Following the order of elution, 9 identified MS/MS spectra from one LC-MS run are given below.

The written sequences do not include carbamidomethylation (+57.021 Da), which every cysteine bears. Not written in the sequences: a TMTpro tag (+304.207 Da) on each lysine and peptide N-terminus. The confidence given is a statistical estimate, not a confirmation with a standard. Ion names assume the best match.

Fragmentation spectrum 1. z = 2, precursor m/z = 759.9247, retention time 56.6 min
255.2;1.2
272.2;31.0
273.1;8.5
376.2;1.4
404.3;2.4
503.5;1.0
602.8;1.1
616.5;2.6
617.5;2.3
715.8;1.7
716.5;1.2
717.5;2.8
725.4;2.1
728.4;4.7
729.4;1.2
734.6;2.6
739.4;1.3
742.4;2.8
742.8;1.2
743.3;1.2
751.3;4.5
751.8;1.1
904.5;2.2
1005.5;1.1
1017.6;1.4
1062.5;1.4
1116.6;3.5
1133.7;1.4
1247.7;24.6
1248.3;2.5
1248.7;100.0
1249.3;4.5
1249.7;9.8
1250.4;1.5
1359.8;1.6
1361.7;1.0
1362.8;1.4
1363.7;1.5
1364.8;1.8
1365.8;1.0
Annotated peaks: y2 = 272.2, b10 = 1247.7, y7-NH3 = 728.4, b4 = 717.5, b3 = 616.5, b1 = 404.3, y7-NH3 M+1 = 729.4
Peptide: VVITGETGADPR (highly likely)
From protein: UDP-glucose 4-epimerase (KY5_0153c, A0A291Q0G1)
Protein positions: 260-271

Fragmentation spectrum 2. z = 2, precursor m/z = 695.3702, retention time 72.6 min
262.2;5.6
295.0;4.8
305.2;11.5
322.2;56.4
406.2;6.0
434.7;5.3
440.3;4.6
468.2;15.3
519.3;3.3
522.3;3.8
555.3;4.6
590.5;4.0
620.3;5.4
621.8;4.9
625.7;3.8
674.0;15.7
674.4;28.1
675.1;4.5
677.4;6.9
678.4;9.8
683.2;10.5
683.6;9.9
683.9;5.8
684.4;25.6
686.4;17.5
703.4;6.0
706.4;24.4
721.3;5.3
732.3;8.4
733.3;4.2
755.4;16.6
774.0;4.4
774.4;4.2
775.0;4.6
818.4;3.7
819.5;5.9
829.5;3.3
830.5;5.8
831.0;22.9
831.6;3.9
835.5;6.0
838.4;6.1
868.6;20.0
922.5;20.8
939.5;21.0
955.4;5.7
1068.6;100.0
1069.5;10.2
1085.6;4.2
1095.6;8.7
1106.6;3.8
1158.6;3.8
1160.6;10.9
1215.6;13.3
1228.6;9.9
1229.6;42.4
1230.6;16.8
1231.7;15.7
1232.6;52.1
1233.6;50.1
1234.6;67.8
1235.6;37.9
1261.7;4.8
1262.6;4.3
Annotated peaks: b7 = 1068.6, y2 = 322.2, b3 = 684.4, y6 = 706.4, b6 = 939.5, y8 = 922.5, b5 = 868.6, p-H2O++ = 686.4, b4 = 755.4, b1 = 468.2, b8 = 1215.6, y2-NH3 = 305.2, b7 M+1 = 1069.5, y7 = 835.5, a1 = 440.3, b2 = 555.3, y4 = 522.3, y7-NH3 = 818.4
Peptide: YSEALAEFR (almost certain)

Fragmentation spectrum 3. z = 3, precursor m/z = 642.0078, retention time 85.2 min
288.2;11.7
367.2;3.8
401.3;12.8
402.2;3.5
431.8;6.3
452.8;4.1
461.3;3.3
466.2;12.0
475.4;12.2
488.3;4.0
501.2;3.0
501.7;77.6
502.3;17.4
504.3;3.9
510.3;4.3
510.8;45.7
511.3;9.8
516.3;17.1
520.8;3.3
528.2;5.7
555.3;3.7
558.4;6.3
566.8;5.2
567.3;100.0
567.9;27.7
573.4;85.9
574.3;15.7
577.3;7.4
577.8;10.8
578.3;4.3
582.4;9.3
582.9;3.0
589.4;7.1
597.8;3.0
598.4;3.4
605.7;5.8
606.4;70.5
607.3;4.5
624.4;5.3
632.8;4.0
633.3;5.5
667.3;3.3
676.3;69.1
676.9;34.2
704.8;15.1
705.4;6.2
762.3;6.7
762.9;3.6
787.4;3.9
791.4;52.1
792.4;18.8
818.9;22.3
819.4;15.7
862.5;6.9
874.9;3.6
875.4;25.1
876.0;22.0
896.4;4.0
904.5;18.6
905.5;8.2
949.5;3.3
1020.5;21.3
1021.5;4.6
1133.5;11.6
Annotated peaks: b10++ = 567.3, y5 = 573.4, b9-H2O++ = 501.7, b12++ = 676.3, y7 = 791.4, b9++ = 510.8, b16++ = 875.4, b15++ = 818.9, b9 = 1020.5, y7 M+1 = 792.4, y8 = 904.5, y4 = 516.3, y5 M+1 = 574.3, b13++ = 704.8, y3 = 401.3, b8++ = 475.4, b8-H2O++ = 466.2, y2 = 288.2, b10 = 1133.5, y8 M+1 = 905.5, b7 = 862.5, b14++ = 762.3, b9 M+1 = 1021.5, y8++ = 452.8, y9++ = 488.3, b3 = 504.3, y5-H2O = 555.3, y3 M+1 = 402.2, b8 = 949.5, b12-H2O++ = 667.3
Peptide: AGAGGDESALFAGDLLR (almost certain)
From protein: Peptide chain release factor 1 (prfA, A0A291QG51)
Protein positions: 110-126

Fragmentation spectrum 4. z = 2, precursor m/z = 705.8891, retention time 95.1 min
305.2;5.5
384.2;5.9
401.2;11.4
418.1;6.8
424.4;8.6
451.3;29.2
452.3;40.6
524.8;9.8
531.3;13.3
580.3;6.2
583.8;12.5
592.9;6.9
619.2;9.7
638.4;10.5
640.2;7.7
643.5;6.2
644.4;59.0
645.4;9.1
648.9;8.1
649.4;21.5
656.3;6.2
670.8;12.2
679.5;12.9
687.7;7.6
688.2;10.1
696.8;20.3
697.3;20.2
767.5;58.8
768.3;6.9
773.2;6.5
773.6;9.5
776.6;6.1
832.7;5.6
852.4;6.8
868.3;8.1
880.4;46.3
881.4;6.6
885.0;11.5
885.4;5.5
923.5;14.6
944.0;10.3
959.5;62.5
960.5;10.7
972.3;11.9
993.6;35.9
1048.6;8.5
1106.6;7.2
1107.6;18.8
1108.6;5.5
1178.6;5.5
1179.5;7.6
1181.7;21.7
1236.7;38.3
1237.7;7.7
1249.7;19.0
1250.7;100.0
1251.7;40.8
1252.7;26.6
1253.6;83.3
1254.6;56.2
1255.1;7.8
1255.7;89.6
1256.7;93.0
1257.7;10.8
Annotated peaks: y7 = 959.5, y5 = 644.4, b3 = 767.5, b4 = 880.4, b1 = 452.3, b7 = 1236.7, b5 = 993.6, p-H2O++ = 696.8, b6 = 1107.6, y4 = 531.3, y3-NH3 = 401.2, y7 M+1 = 960.5, b2 = 638.4, y6 = 773.6, y5 M+1 = 645.4, a1 = 424.4, b7 M+1 = 1237.7, b3 M+1 = 768.3, y3 = 418.1, b4 M+1 = 881.4, b6 M+1 = 1108.6
Peptide: FWEILNER (almost certain)
From protein: Putative ABC transporter ATP-binding protein (KY5_3245c, A0A291Q9V4)
Protein positions: 173-180

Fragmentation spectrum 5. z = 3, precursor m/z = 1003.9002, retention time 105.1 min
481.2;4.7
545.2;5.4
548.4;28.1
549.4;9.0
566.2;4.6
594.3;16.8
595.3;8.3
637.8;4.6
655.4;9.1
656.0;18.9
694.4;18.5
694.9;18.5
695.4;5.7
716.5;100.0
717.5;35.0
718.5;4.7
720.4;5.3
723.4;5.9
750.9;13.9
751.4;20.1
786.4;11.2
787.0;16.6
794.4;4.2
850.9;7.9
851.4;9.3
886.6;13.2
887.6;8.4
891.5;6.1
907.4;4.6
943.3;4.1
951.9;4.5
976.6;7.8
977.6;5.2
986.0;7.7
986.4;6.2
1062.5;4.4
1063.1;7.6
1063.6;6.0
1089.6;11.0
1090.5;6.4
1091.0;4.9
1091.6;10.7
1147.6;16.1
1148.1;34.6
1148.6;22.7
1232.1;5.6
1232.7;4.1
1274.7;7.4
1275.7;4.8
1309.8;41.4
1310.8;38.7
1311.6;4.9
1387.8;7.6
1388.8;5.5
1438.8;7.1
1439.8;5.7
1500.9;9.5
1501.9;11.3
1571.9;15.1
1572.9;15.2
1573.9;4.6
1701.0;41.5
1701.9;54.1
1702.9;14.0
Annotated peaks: y4 = 716.5, b14 M+1 = 1701.9, b14 = 1701.0, y9 = 1309.8, y9 M+1 = 1310.8, y4 M+1 = 717.5, b19++ = 1148.1, y2 = 548.4, b12++ = 751.4, b11++ = 694.9, b13 M+1 = 1572.9, b13 = 1571.9, y6 = 886.6, b13++ = 786.4, b8 = 1089.6, b12 = 1500.9, b14++ = 851.4, y9++ = 655.4, y2 M+1 = 549.4, y6 M+1 = 887.6, b7 = 976.6, b11 = 1387.8, b10 = 1274.7, y10 = 1438.8, b8 M+1 = 1090.5, y10 M+1 = 1439.8, b11 M+1 = 1388.8, b7 M+1 = 977.6, b18++ = 1091.0, b10 M+1 = 1275.7, b17++ = 1062.5
Peptide: GTVDEGLLGQLLAEPYYGLPAPK (highly likely)
From protein: Anhydro-N-acetylmuramic acid kinase (anmK, A0A291QKE1)
Protein positions: 215-237

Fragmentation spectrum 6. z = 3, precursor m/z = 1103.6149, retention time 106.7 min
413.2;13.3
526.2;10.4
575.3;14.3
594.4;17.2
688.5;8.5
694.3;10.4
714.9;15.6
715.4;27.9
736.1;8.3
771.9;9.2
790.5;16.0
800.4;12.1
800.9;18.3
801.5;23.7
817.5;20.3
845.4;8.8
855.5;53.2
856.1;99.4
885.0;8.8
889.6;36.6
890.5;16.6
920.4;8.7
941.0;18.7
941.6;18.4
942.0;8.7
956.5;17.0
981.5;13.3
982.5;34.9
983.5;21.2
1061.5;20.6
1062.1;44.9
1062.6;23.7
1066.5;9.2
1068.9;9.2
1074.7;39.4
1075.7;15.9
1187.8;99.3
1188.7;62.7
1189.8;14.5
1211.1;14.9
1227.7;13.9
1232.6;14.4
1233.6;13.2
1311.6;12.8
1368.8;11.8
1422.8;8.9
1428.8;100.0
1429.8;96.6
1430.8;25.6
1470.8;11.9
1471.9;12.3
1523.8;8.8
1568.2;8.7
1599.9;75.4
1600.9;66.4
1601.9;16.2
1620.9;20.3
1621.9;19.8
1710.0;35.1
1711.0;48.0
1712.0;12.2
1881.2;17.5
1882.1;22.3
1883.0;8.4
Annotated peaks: y14 = 1428.8, b9 = 1187.8, y14 M+1 = 1429.8, b13 = 1599.9, b13 M+1 = 1600.9, b9 M+1 = 1188.7, y17++ = 855.5, b8 = 1074.7, b6 = 889.6, y17 = 1710.0, y7 = 801.5, b16 M+1 = 1882.1, y21++ = 1061.5, b16++ = 941.0, b16 = 1881.2, b9++ = 594.4, y9-NH3 = 956.5, b6 M+1 = 890.5, b5 = 790.5, b8 M+1 = 1075.7, y14++ = 714.9, y12 = 1232.6, y5 = 575.3, y12 M+1 = 1233.6, b24++ = 1311.6, b12 M+1 = 1471.9, b13++ = 800.4, b12 = 1470.8, b29++ = 1568.2, y18++ = 920.4, y6 = 688.5, b12++ = 736.1
Peptide: ALSTLVGQLPDAEPALPVGDSTALLDTLAR (highly likely)
From protein: Putative septum site-determining protein (KY5_5138, A0A291QF65)
Protein positions: 17-46

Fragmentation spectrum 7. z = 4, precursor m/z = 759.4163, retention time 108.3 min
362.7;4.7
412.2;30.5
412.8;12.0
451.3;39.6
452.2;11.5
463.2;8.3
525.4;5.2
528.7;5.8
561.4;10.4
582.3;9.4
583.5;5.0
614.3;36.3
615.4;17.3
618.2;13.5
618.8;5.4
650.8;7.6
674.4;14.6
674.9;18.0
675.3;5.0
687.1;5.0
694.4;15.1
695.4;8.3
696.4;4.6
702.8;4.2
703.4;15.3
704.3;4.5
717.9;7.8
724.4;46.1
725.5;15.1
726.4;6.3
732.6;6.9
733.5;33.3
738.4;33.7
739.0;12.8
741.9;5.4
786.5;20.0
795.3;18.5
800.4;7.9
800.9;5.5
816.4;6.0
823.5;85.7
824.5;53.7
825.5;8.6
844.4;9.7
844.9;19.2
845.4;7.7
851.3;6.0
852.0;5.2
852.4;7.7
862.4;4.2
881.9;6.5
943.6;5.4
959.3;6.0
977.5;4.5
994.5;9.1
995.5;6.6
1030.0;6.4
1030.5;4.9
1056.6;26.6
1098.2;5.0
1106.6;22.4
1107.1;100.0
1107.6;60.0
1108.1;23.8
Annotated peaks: b5 = 823.5, b5 M+1 = 824.5, b4 = 724.4, y1 = 451.3, y2 = 614.3, b5++ = 412.2, b8 or y18++ = 1106.6, y13++ = 844.9, b13++ = 795.3, y2 M+1 = 615.4, b4 M+1 = 725.5, b10++ = 674.4, y1 M+1 = 452.2, b3 = 561.4, b17++ = 994.5, y6-H2O = 1030.5
Peptide: QAGYVPGEQIGLALDVAASEFYK (highly likely)
From protein: Enolase (eno, A0A291Q9C5)
Protein positions: 228-250

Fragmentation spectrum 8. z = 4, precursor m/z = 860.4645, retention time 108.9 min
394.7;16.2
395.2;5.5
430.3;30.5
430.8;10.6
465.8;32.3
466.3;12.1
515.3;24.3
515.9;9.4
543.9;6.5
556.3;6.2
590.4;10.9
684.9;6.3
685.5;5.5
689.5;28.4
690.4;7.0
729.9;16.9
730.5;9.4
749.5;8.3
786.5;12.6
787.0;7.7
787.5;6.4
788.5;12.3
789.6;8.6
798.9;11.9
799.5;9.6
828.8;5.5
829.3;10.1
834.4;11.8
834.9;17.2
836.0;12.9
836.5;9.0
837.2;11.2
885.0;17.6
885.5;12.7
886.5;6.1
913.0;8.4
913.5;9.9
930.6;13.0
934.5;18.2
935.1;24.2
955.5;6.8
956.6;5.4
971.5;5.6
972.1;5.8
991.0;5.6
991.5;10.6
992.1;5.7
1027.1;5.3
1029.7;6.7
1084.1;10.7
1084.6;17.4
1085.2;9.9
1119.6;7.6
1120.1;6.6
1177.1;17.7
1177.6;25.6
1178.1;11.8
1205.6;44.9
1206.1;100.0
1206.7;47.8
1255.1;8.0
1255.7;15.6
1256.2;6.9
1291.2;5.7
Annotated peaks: y23++ = 1205.6, b7++ = 465.8, b4 = 689.5, y17++ = 934.5, y22++ = 1177.1, y16++ = 885.0, y15++ = 834.9, b7 = 930.6, b5 = 788.5, y14++ = 798.9, b3 = 590.4, y20++ = 1084.1, y18++ = 991.5, b17-H2O++ = 913.0, y13++ = 749.5, y24++ = 1255.1, y21++ = 1119.6, b4 M+1 = 690.4, y9 = 955.5, b8 = 1029.7, b18++ = 971.5
Peptide: GLDVVAAVGDADALVTAVEEQRPDAVVADIR (almost certain)
From protein: Putative two-component system response regulator (KY5_6055c, A0A291QI02)
Protein positions: 30-60

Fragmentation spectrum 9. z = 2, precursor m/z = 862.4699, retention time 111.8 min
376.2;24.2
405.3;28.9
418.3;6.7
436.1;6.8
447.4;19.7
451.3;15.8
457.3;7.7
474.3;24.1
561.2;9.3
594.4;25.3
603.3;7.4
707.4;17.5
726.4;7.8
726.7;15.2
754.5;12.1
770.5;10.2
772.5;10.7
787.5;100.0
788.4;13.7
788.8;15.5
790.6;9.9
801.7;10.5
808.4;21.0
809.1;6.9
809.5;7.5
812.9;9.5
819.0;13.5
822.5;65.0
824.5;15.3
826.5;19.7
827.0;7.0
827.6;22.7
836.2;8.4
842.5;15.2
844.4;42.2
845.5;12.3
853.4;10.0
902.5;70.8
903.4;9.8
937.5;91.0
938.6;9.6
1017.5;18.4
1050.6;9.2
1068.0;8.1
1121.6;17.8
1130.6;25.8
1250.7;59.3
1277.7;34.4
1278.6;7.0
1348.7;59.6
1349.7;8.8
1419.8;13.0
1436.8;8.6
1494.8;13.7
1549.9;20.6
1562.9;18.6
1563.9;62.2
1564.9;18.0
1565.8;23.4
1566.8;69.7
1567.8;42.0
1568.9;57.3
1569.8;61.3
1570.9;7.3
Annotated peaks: y6 = 787.5, b6 = 937.5, y7 = 902.5, b5 = 822.5, y11 = 1348.7, b9 = 1250.7, y10 = 1277.7, y9 = 1130.6, b3 = 594.4, b1 = 376.2, y3 = 474.3, b11 = 1549.9, b2 = 447.4, y8 = 1017.5, b8 = 1121.6, b4 = 707.4, y6 M+1 = 788.4, y6-NH3 = 770.5, p-H2O++ = 853.4, y7 M+1 = 903.4, b6 M+1 = 938.6, b7 = 1050.6, y11 M+1 = 1349.7, b10 = 1436.8, y3-NH3 = 457.3, y4 = 603.3, y10 M+1 = 1278.6
Peptide: AAFLDDLAEWLR (almost certain)

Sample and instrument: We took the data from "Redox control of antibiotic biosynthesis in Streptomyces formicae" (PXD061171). Sample from Streptomyces formicae. Sample conditions: material: whole-cell biomass; medium: SFM agar; time: 5 days growth. Proteins were subjected to digestion with trypsin. The instrument in this experiment was Orbitrap Eclipse; ions were fragmented by CID. Fragments were measured at unit resolution, so match them within 0.5 m/z.